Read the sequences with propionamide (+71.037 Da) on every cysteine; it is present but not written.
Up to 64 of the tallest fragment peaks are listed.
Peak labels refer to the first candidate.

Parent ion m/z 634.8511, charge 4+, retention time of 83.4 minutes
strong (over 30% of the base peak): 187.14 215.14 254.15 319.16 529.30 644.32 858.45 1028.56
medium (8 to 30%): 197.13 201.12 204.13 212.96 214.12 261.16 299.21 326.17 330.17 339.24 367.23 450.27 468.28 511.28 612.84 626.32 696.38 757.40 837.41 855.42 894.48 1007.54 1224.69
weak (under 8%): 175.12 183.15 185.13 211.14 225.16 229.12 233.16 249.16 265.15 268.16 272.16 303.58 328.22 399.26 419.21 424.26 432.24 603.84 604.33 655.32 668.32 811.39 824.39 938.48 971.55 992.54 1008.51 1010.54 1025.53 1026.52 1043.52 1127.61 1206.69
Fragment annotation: y2 at 204.13; y3 at 319.16; y4 at 432.24; y5 at 529.30; y5(2+) at 265.15; y6 at 644.32; y7 at 757.40; y8 at 858.45; y9 at 971.55; y10 at 1028.56; y12 at 1224.69; y12(2+) at 612.84; b2 at 215.14; b3 at 328.22; b4 at 399.26; b11 at 1043.52; y6-H2O at 626.32; y12-H2O(2+) at 603.84; y12-NH3(2+) at 604.33; b2-H2O at 197.13; b7-NH3 at 668.32; b9-H2O at 855.42; b11-H2O at 1025.53; b11-NH3 at 1026.52; a2 at 187.14; internal LP-CO at 183.15; internal IA at 185.13; internal SL at 201.12; internal LP at 211.14; internal GVG at 214.12; internal ID at 229.12; internal PVG at 254.15; internal GLP at 268.16; internal GIT at 272.16; internal IDP at 326.17; internal TID at 330.17; internal VGLP at 367.23; internal PVGIT at 468.28
Best match: TLIANDGTSLGVGLPVGITIDPIN[Deamidated]GK [0.99]
Modified residues: deamidation on N24 | Calculated mass: 2535.3796 Da | Precursor mass error: -1.7 ppm | Explained intensity: 78% | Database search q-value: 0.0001 | Species: Bos taurus | Measured neutral mass: 2535.375 Da | Order taken from the database: T1-L2, N5-G11, V12-L14, P15-V16, G25-K26

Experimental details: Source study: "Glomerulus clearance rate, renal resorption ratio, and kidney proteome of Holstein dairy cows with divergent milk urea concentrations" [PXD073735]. The sample analysed here came from Bos taurus. Sample conditions: strain: German Holstein; material: kidney cortex and medulla; medium: total mixed ration, 15% crude protein. Cleavage enzyme: trypsin. Measured on Q Exactive HF.